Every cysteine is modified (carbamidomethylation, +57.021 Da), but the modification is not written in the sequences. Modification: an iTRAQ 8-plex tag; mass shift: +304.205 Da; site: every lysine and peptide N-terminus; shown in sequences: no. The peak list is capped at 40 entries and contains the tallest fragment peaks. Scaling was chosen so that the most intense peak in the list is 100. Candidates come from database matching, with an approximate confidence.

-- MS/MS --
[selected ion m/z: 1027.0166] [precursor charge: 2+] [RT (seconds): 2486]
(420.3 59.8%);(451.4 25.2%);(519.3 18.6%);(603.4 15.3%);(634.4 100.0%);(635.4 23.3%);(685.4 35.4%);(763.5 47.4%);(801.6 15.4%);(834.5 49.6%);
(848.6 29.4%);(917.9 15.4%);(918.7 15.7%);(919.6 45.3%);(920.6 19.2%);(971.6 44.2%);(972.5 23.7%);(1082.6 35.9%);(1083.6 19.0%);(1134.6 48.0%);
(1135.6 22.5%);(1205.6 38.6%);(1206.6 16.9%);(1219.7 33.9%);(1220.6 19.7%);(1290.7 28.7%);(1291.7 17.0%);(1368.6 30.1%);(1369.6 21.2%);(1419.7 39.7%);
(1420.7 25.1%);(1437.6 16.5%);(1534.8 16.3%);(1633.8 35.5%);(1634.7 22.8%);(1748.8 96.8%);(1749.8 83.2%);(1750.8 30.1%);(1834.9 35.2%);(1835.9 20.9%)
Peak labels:
420.3 → b1
451.4 → y1
519.3 → b2
603.4 → b8++
634.4 → b3
635.4 → b3 13C
685.4 → y3
763.5 → b4
834.5 → b5
848.6 → y4
919.6 → y5
920.6 → y5 13C
971.6 → b6
972.5 → b6 13C
1082.6 → y6
1083.6 → y6 13C
1134.6 → b7
1135.6 → b7 13C
1205.6 → b8
1206.6 → b8 13C
1219.7 → y7
1220.6 → y7 13C
1290.7 → y8
1291.7 → y8 13C
1368.6 → b9
1369.6 → b9 13C
1419.7 → y9
1420.7 → y9 13C
1437.6 → b10-H2O
1534.8 → y10
1633.8 → y11
1634.7 → y11 13C
ID: DVDEAHYAYSFK, probability 0.90
PTMs: only the fixed ones
Elemental formula: C80[13C]14H137N21[15N]2O28
Theoretical neutral mass: 2052.0414 Da
Mass error: -11.1 ppm
Bond coverage: 10 of 11
Stretches of unproven order: S10-F11

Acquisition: Species: Rattus rattus. Peptides were generated by digestion with trypsin. Spectra from LTQ Orbitrap Velos, fragmentation method CID. Fragments were measured at unit resolution, so match them within 0.5 m/z.